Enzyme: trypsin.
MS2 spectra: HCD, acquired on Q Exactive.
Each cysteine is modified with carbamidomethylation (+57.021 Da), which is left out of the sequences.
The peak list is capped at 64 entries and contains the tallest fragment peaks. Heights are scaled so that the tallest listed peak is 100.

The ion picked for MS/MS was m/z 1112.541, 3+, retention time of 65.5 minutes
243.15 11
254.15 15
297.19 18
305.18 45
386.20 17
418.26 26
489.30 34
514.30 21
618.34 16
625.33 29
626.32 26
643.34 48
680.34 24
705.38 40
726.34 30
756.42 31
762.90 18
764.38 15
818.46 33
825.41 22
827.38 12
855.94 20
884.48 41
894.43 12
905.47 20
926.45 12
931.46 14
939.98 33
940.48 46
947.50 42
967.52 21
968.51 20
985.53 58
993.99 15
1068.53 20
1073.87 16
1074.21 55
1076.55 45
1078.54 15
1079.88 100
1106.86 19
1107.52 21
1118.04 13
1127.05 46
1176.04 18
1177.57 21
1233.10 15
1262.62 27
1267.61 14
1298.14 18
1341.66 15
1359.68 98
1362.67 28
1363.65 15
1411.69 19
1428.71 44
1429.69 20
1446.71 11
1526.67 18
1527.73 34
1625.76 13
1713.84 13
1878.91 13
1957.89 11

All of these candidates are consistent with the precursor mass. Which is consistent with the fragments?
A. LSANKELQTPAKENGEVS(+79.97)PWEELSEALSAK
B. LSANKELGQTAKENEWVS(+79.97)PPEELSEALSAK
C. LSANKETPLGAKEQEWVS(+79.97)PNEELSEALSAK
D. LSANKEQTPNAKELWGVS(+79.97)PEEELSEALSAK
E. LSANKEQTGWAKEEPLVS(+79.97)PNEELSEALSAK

A; LSANKELQTPAKENGEVS(+79.97)PWEELSEALSAK. A count of matched b and y ions gives 22 for A, 12 for B, 11 for C, 16 for D and 11 for E.

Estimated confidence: 0.99
Annotated peaks: NK internal (243.15), b3-H2O (254.15), PAK internal (297.19), y3 (305.18), b4 (386.20), y4 (418.26), y5 (489.30), b5 (514.30), y6 (618.34), b6-H2O (625.33), b6-NH3 (626.32), b6 (643.34), y12^2 (680.34), y7 (705.38), b7 (756.42), b14^2 (762.90), y14-H3PO4^2 (764.38), y8 (818.46), b16^2 (855.94), b8 (884.48), b17^2 (905.47), b18-H3PO4^2 (939.98), b18-H3PO4^2 iso1 (940.48), y9 (947.50), b9-H2O (967.52), b9-NH3 (968.51), b9 (985.53), y10 (1076.55), prec-H3PO4^3 (1079.88), prec-NH3^3 (1106.86), y21-H3PO4^2 (1127.05), y21^2 (1176.04), y22-H3PO4^2 (1177.57), y11 (1262.62), y24-H3PO4^2 (1298.14), y12-H2O (1341.66), y12 (1359.68), y25-H3PO4^2 (1362.67), y13-H3PO4 (1428.71), y13 (1526.67), y16-H3PO4 (1713.84)